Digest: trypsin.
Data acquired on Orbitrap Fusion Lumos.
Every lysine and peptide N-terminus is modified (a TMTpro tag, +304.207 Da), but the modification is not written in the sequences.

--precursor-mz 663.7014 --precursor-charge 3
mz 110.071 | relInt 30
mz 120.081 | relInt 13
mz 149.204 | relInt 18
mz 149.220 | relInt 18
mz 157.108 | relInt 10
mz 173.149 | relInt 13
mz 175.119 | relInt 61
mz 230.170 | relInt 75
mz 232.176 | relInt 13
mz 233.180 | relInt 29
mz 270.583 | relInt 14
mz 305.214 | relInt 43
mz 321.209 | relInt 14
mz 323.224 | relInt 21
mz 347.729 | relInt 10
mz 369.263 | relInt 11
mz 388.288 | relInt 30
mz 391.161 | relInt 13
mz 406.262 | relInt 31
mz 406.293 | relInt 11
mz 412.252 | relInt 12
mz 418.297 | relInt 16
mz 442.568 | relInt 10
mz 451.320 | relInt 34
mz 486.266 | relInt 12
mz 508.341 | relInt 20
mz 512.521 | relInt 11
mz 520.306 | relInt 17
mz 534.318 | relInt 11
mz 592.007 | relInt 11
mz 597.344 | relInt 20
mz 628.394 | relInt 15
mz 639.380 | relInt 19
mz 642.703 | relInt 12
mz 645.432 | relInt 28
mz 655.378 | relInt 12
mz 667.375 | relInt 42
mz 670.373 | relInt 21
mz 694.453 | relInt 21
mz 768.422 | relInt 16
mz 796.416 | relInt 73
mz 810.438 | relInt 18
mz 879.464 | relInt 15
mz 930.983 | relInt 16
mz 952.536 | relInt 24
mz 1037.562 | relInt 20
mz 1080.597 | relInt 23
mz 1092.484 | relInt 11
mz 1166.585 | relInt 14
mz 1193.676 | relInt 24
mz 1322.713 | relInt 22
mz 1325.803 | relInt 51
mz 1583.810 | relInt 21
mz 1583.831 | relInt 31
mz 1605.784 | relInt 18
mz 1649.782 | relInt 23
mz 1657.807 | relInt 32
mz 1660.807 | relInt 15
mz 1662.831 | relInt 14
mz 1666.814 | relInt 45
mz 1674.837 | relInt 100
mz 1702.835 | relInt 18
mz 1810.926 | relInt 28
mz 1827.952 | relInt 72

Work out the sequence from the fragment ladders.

The precursor at m/z 663.7014, charge 3+, has a neutral mass of 1988.082 Da.

y series read C-terminus first; origin at water plus a proton (19.018):
y1 175.119: +156.101 = R
y3 694.453: +519.334 = a gap (could be K(+304.21) + S, in either order)
y5 952.536: +258.083 = possibly E + E
y6 1080.597: +128.061 = Q
y7 1193.676: +113.079 = L/I
y8 1322.713: +129.037 = E
y(n) 1583.831: +261.118 = a gap (could be F + N, in either order)
Going from the last y ion to the whole peptide (MH+): 405.26 = T with the terminal +304.21

b ladder from the N-terminus, baseline proton = 1.007:
b1 406.262: +405.255 = T with the terminal +304.21
b(n) 520.306: +114.044 = possibly N, or G + G
b(n) 667.375: +147.069 = F
b(n) 796.416: +129.041 = E
b(n) 1037.562: +241.146 = a gap (could be L/I + Q, in either order)

These singly charged ions give only part of the sequence: T[114.044 Da]FELQ[258.083 Da][519.334 Da]R. I and L are not distinguished.

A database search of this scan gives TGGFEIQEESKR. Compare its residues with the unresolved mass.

114.044 = GG (calculated 114.043)
258.083 = EE (calculated 258.085)
519.334 = SK[TMTpro] (calculated 519.334)
Total: 1988.082 Da calculated, 1988.082 Da from the precursor.

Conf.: high, 99%
Assigned peaks: y1 +R 175.12, y3 +SK 694.45, y3^2+ 347.73, y4^2+ +E 412.25, y5 +E 952.54, y6 +Q 1080.60, y7 +I 1193.68, y7^2+ 597.34, y8 +E 1322.71, y11 +GGF 1583.83, b1 +T 406.26, b3 +GG 520.31, b4 +F 667.38, b5 +E 796.42, b7 +IQ 1037.56, y1-H2O 157.11, a4 639.38, a5 768.42, internal GGFE 391.16, Imm-F 120.08, cleaved tag 305.21